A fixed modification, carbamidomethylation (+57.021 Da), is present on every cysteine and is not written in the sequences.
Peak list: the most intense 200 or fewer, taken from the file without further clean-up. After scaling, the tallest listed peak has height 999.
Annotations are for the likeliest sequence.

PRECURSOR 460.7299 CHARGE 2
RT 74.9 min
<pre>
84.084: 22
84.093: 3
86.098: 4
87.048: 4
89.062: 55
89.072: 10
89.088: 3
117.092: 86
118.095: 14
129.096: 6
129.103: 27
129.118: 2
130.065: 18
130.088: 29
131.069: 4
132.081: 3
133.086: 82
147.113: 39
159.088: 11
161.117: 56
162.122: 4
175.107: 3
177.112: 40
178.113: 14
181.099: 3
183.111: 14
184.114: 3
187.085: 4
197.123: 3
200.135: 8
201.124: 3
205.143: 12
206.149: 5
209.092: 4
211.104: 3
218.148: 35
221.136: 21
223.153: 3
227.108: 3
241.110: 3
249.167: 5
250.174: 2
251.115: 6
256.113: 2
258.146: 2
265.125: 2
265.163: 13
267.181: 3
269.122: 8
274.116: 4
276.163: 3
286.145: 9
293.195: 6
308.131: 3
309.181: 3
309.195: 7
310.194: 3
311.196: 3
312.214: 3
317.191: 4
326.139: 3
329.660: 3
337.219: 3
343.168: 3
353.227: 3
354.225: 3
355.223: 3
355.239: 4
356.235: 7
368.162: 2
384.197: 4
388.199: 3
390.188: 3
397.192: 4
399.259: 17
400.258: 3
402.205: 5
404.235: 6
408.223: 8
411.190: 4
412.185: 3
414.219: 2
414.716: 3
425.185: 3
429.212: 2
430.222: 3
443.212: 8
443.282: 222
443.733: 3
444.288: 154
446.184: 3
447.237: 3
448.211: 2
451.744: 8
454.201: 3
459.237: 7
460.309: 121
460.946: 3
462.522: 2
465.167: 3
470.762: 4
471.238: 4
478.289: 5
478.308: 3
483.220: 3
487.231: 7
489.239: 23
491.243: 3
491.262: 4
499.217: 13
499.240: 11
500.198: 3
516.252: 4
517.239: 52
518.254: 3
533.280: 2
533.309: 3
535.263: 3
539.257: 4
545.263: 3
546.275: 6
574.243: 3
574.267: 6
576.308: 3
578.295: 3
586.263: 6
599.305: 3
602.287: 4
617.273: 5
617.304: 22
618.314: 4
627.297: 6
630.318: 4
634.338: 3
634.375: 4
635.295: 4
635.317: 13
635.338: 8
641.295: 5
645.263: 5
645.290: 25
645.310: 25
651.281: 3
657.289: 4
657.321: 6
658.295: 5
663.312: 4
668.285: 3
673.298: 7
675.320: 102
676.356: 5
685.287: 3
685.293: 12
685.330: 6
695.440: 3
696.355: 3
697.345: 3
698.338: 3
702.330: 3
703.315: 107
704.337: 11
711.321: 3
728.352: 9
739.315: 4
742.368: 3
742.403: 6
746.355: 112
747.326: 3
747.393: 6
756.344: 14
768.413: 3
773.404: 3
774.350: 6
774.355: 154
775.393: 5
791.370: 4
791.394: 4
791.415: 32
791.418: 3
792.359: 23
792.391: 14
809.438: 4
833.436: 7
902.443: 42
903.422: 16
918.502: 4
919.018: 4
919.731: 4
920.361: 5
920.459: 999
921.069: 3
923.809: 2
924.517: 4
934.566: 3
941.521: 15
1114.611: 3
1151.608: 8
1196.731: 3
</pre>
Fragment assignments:
y1	147.113
y2	218.148
y3	404.235
y4	491.262
y5	578.295
y6	635.317
y7	791.415
b3	343.168
b5	517.239
b6	703.315
b7	774.355
y1-H2O	129.103
y1-NH3	130.088
y2-NH3	201.124
y6-H2O	617.304
y7-H2O	773.404
b2-NH3	269.122
b5-H2O	499.217
b6-H2O	685.293
b7-H2O	756.344
a5	489.239
a6	675.320
a7	746.355
precursor	920.459
Best hit: ERGSSWAK 99%
Mods: none | Calculated mass: 919.4512 Da | Precursor error: -6.4 ppm | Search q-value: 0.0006 | Observed mass: 919.445 Da | Residues the ladder does not order: none

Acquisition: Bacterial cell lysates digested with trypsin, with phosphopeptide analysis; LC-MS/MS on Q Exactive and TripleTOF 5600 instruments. Conditions of this sample: organism: Helicobacter pylori. Enzyme: trypsin.